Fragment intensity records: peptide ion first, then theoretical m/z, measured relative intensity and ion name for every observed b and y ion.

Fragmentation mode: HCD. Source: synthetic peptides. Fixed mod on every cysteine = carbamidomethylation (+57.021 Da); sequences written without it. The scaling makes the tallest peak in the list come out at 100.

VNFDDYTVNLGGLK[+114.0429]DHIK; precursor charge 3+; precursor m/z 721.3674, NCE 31
147.11;11 [y1] 214.12;76 [b2] 260.20;6 [y2]
361.19;7 [b3] 377.71;3 [y5 2+] 397.26;14 [y3]
462.77;6 [y7 2+] 476.21;3 [b4] 491.28;10 [y8 2+]
512.28;12 [y4] 547.82;7 [y9 2+] 591.24;3 [b5]
604.84;20 [y10 2+] 654.38;16 [y11 2+] 704.90;31 [y12 2+]
754.42;18 [y5] 786.43;28 [y13 2+] 843.94;34 [y14 2+]
855.35;6 [b7] 867.50;7 [y6] 901.46;40 [y15 2+]
924.53;31 [y7] 974.99;51 [y16 2+] 981.55;100 [y8]
1032.01;14 [y17 2+] 1094.63;27 [y9] 1208.67;54 [y10]
1307.74;14 [y11] 1408.79;7 [y12]

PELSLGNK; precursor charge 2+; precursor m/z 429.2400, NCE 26
147.11;8 [y1] 227.10;65 [b2] 261.16;4 [y2]
318.18;12 [y3] 340.19;15 [b3] 427.22;4 [b4]
431.26;12 [y4] 518.29;35 [y5] 631.38;100 [y6]
760.42;58 [y7]

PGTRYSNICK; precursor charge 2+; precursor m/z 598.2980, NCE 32
147.11;35 [y1] 155.08;2 [b2] 307.14;100 [y2]
388.69;31 [b7 2+] 412.23;6 [b4] 420.23;9 [y3]
445.23;14 [b8 2+] 521.26;2 [y8 2+] 525.25;10 [b9 2+]
549.77;4 [y9 2+] 575.29;4 [b5] 621.30;3 [y5]
662.33;4 [b6] 776.37;76 [b7] 784.37;4 [y6]
889.45;85 [b8] 1041.51;2 [y8] 1049.48;18 [b9]
1098.54;9 [y9]

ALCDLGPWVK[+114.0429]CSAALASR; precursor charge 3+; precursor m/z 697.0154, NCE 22
175.12;3 [y1] 185.13;23 [b2] 262.15;6 [y2]
333.19;10 [y3] 345.16;17 [b3] 418.21;4 [y8 2+]
446.27;11 [y4] 460.19;17 [b4] 517.31;16 [y5]
539.28;35 [y9 2+] 588.35;13 [y6] 588.81;16 [y10 2+]
627.82;9 [b10 2+] 630.29;14 [b6] 675.38;23 [y7]
681.85;3 [y11 2+] 707.83;4 [b11 2+] 730.38;36 [y12 2+]
758.89;100 [y13 2+] 786.87;4 [b13 2+] 815.43;26 [y14 2+]
822.39;3 [b14 2+] 835.41;26 [y8] 872.94;54 [y15 2+]
913.42;6 [b8] 914.45;4 [b16 2+] 952.96;100 [y16 2+]
1012.49;13 [b9] 1077.55;8 [y9]

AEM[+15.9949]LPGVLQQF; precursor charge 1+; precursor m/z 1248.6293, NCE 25
294.14;3 [y2] 348.12;8 [b3] 422.20;2 [y3]
461.21;8 [b4] 535.29;3 [y4] 558.26;3 [b5]
615.28;3 [b6] 634.36;1 [y5] 714.35;43 [b7]
788.43;100 [y7] 827.43;30 [b8] 901.51;11 [y8]
955.49;18 [b9] 1048.55;3 [y9] 1083.55;14 [b10]

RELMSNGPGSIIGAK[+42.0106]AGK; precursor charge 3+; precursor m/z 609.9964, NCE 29
147.11;21 [y1] 204.13;9 [y2] 275.17;11 [y3]
286.15;2 [b2] 343.71;14 [y7 2+] 394.69;5 [b7 2+]
399.24;10 [b3] 445.28;9 [y4] 515.24;4 [b10 2+]
516.31;10 [y5] 520.81;15 [y11 2+] 530.28;21 [b4]
573.34;93 [y6] 617.31;8 [b5] 686.42;100 [y7]
731.35;16 [b6] 788.37;39 [b7] 799.50;14 [y8]
886.54;7 [y9] 942.45;11 [b9] 943.56;4 [y10]
1029.48;14 [b10] 1040.61;4 [y11] 1142.56;15 [b11]

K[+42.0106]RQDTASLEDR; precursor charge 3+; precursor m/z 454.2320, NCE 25
175.12;9 [y1] 228.14;2 [b3 2+] 266.64;7 [y4 2+]
285.65;16 [b4 2+] 290.15;12 [y2] 310.16;10 [y5 2+]
327.21;3 [b2] 336.18;36 [b5 2+] 345.67;3 [y6 2+]
371.70;12 [b6 2+] 415.21;8 [b7 2+] 419.19;54 [y3]
455.27;5 [b3] 532.27;36 [y4] 570.30;21 [b4]
619.30;100 [y5] 671.35;28 [b5] 690.34;32 [y6]
742.38;26 [b6] 791.39;3 [y7] 829.42;10 [b7]

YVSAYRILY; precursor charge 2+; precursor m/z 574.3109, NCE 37
182.08;4 [y1] 263.14;9 [b2] 295.17;1 [y2]
350.17;1 [b3] 564.35;4 [y4] 727.41;9 [y5]
740.37;4 [b6] 798.45;9 [y6] 853.46;2 [b7]
885.48;100 [y7] 966.54;2 [b8] 984.55;9 [y8]

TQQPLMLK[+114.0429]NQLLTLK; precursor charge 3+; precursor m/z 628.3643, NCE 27
147.11;10 [y1] 230.11;53 [b2] 260.20;6 [y2]
358.17;21 [b3] 361.24;17 [y3] 474.33;11 [y4]
527.79;2 [b8 2+] 536.33;8 [y8 2+] 568.31;6 [b5]
587.41;10 [y5] 592.87;13 [y9 2+] 658.39;13 [y10 2+]
699.35;7 [b6] 705.38;2 [b11 2+] 714.93;6 [y11 2+]
715.47;9 [y6] 763.46;100 [y12 2+] 812.45;6 [b13 2+]
827.49;20 [y13 2+] 829.51;27 [y7] 1071.65;12 [y8]
1184.74;7 [y9] 1315.78;5 [y10]

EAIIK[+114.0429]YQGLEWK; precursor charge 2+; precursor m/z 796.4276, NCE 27
147.11;23 [y1] 201.09;43 [b2] 314.17;46 [b3]
333.19;26 [y2] 462.23;13 [y3] 583.30;22 [y8 2+]
632.34;36 [y5] 639.85;40 [y9 2+] 669.39;19 [b5]
696.39;25 [y10 2+] 760.40;29 [y6] 923.46;100 [y7]
1165.60;78 [y8] 1278.68;37 [y9] 1391.77;9 [y10]